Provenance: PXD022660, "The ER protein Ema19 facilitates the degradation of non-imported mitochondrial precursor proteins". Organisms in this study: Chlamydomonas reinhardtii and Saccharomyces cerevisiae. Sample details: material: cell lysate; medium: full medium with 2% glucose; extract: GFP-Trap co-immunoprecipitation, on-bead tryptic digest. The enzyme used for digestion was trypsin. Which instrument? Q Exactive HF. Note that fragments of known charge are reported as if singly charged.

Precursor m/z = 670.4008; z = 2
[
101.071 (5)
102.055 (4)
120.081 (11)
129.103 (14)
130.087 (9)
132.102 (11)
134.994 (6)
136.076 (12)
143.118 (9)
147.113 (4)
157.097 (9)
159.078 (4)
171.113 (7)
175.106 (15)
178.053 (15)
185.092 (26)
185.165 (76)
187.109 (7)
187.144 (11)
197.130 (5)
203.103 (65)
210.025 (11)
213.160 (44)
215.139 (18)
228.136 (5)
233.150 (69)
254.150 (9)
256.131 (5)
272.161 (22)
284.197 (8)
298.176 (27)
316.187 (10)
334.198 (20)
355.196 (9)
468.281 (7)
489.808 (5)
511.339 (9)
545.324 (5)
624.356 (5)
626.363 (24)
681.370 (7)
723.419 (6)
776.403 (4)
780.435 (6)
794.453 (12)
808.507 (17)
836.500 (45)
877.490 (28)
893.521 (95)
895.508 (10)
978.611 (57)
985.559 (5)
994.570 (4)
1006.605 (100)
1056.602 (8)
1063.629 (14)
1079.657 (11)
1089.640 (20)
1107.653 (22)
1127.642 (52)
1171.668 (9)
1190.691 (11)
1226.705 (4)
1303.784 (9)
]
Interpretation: IVAARDPIGITTL (prob. 99%)
Calculated monoisotopic mass: 1338.7871 Da
Mass error: -0.0 ppm
Share of listed intensity explained: 75%
Bond coverage: 11 of 12
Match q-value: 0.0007
From protein: Asparagine synthetase [glutamine-hydrolyzing] 1 (ASN1, P49089)
Organism: Saccharomyces cerevisiae
Neutral mass: 1338.787 Da
Residues the ladder does not order: A4-R5
Explained peaks:
- y1, 132.102
- y2, 233.150
- y3, 334.198
- y10, 1056.602
- y11, 1127.642
- y12, 1226.705
- b2, 213.160
- b3, 284.197
- b5, 511.339
- b6, 626.363
- b7, 723.419
- b8, 836.500
- b9, 893.521
- b10, 1006.605
- b11, 1107.653
- y2-H2O, 215.139
- y3-H2O, 316.187
- b11-H2O, 1089.640
- b11-H2O(2+), 545.324
- b12-H2O, 1190.691
- a2, 185.165
- a8, 808.507
- a10, 978.611
- a11, 1079.657
- int. VA-CO, 143.118
- int. VA, 171.113
- int. TT-CO, 175.106
- int. TT-H2O, 185.092
- int. TT, 203.103
- int. GIT-H2O, 254.150
- int. GIT, 272.161